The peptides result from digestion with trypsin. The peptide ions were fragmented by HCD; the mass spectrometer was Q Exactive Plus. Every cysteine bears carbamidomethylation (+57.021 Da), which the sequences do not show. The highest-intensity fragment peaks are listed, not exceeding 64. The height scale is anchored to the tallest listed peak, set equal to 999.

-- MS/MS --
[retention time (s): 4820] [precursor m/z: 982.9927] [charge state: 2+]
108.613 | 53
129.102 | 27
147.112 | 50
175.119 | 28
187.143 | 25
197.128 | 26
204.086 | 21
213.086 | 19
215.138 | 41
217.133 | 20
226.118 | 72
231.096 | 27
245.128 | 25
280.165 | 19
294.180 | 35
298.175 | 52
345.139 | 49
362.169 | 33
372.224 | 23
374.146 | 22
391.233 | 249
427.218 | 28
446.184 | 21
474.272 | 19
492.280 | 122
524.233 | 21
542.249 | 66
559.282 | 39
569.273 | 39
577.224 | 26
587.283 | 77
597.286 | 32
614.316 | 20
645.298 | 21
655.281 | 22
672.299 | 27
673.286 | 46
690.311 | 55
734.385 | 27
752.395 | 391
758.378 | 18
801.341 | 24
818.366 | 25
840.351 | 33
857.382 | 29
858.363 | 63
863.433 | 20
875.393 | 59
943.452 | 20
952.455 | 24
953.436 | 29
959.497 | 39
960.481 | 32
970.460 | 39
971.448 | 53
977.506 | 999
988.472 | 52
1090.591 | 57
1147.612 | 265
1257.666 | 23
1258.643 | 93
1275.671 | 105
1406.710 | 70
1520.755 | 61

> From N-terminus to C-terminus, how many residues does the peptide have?
Residues: 17.

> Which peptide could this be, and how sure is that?
LTTENMQGIPQPYTPFK
Match confidence: 0.99

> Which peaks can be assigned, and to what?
{"129.10": "y1-H2O", "147.11": "y1", "187.14": "a2", "197.13": "b2-H2O", "213.09": "int(TE-H2O)", "215.14": "b2", "217.13": "int(PF-CO)", "226.12": "int(PQ)", "231.10": "int(TE)", "245.13": "int(PF)", "294.18": "y2", "298.18": "b3-H2O", "345.14": "int(TEN)", "362.17": "int(PYT)", "374.15": "int(NMQ)", "391.23": "y3", "427.22": "b4-H2O", "446.18": "int(TTEN)", "474.27": "y4-H2O", "492.28": "y4", "542.25": "b5-NH3", "587.28": "int(PQPYT)", "672.30": "b6-H2O", "673.29": "b6-NH3", "690.31": "b6", "734.39": "y6-H2O", "752.40": "y6", "801.34": "b7-NH3", "818.37": "b7", "857.38": "b8-H2O", "858.36": "b8-NH3", "863.43": "y7-NH3", "875.39": "b8", "959.50": "y8-H2O", "960.48": "y8-NH3", "970.46": "b9-H2O", "971.45": "b9-NH3", "977.51": "y8", "988.47": "b9", "1090.59": "y9", "1147.61": "y10", "1257.67": "y11-H2O", "1258.64": "y11-NH3", "1275.67": "y11", "1406.71": "y12", "1520.76": "y13"}

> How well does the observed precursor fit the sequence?
By calculation the m/z is 982.9930, which means an error of -0.3 ppm.

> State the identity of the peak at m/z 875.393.
m/z 875.393 is identified as b8, representing the first 8 residues (LTTENMQG), charge 1+.

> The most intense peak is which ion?
At m/z 977.506: y8, corresponding to the last 8 residues (PQPYTPFK), charge 1+.

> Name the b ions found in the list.
b2, b6, b7, b8 and b9.